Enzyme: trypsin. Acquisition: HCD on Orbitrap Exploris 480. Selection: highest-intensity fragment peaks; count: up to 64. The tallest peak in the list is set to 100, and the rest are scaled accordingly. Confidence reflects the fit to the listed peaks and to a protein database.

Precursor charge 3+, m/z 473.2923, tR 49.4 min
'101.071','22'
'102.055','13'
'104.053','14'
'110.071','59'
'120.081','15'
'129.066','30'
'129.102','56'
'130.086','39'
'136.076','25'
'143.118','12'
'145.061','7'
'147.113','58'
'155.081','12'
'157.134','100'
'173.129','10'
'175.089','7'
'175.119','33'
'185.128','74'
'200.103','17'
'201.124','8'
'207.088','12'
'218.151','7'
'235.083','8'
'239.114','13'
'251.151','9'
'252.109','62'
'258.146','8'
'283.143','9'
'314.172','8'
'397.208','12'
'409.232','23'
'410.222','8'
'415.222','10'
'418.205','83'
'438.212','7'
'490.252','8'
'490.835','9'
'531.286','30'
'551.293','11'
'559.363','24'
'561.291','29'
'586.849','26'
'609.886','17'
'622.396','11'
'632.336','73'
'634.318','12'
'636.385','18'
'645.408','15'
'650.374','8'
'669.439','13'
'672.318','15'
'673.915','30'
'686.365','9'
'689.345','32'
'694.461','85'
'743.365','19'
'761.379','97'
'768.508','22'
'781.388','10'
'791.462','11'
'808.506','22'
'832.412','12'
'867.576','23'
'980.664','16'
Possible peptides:
* AGATHLVVGRPIVK: confident, 99%
Modifications: none
Molecular formula: C64H112N20O16
Monoisotopic mass: 1416.8565 Da
Precursor mass error: -1.0 ppm
Bond coverage: 10 of 13
Neutral mass: 1416.855 Da
Order taken from the database: G9-I12
Matched peaks: 101.071 -> a2 | 110.071 -> Imm-H | 129.066 -> b2 | 129.102 -> y1-H2O | 130.086 -> y1-NH3 | 147.113 -> y1 | 200.103 -> b3 | 283.143 -> b4-H2O | 438.212 -> b5 | 490.835 -> y9++ | 551.293 -> b6 | 559.363 -> y10++ | 586.849 -> b12++ | 609.886 -> y11++ | 636.385 -> b13++ | 645.408 -> y12++ | 669.439 -> y6 | 673.915 -> y13++ | 768.508 -> y7 | 867.576 -> y8 | 980.664 -> y9
Probably co-isolated: SGLQADLDK, charge 2, m/z 473.75; its peaks: 145.061 -> b2 | 258.146 -> b3 | 490.252 -> y4 | 561.291 -> y5 | 689.345 -> y6